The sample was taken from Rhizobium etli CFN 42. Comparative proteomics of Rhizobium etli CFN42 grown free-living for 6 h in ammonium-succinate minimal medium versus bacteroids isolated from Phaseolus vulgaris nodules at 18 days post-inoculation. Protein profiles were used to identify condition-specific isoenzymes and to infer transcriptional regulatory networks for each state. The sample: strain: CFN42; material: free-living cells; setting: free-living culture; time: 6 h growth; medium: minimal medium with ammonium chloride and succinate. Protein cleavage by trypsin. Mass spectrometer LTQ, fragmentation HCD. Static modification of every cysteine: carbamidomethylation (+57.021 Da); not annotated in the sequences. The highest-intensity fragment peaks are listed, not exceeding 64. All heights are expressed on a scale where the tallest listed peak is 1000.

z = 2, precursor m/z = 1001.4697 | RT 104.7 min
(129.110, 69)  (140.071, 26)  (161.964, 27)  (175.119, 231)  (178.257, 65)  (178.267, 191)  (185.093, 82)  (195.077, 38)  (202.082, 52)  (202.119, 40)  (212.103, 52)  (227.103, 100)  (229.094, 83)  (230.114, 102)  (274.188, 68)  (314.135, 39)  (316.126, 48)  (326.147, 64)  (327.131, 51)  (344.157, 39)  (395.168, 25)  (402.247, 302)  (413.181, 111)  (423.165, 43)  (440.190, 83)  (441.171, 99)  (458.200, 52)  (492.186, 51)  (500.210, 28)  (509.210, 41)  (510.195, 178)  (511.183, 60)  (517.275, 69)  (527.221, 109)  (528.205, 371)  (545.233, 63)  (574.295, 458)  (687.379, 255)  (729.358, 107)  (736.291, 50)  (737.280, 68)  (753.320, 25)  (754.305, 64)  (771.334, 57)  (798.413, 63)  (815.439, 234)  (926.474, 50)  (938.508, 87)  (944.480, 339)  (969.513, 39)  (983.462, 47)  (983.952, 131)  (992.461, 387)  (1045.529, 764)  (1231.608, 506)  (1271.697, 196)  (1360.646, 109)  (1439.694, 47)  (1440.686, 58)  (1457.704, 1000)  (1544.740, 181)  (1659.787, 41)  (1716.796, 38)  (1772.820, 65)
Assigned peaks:
* 175.12 = y1 +R
* 274.19 = y2 +V
* 402.25 = y3 +Q
* 517.28 = y4 +D
* 574.30 = y5 +G
* 687.38 = y6 +L
* 815.44 = y7 +Q
* 944.48 = y8 +E
* 1045.53 = y9 +T
* 1231.61 = y10 +W
* 1360.65 = y11 +E
* 1457.70 = y12 +P
* 729.36 = y12++
* 1544.74 = y13 +S
* 1772.82 = y16 +GGN
* 230.11 = b2 +QT
* 344.16 = b4 +GG
* 458.20 = b5 +N
* 545.23 = b6 +S
* 771.33 = b8 +PE
* 798.41 = y7-NH3
* 926.47 = y8-H2O
* 1439.69 = y12-H2O
* 1440.69 = y12-NH3
* 212.10 = b2-H2O
* 326.15 = b4-H2O
* 327.13 = b4-NH3
* 440.19 = b5-H2O
* 441.17 = b5-NH3
* 527.22 = b6-H2O
* 528.21 = b6-NH3
* 753.32 = b8-H2O
* 754.31 = b8-NH3
* 202.12 = a2
* 992.46 = p-H2O++
* 185.09 = internal SP
* 202.08 = internal NS
* 227.10 = internal PE
* 229.09 = internal GGN
* 314.14 = internal SPE
* 316.13 = internal GGNS
* 413.18 = internal PEW
Best match: QTGGNSPEWTEQLGDQVR - 99%
Chemical formula: C83H128N26O32; Calculated monoisotopic mass: 2000.9188 Da; Share of listed intensity explained: 82%; Source protein: Flagellar motor switch protein FliM (fliM, Q2KCG7); Location: 219-236; Organism: Rhizobium etli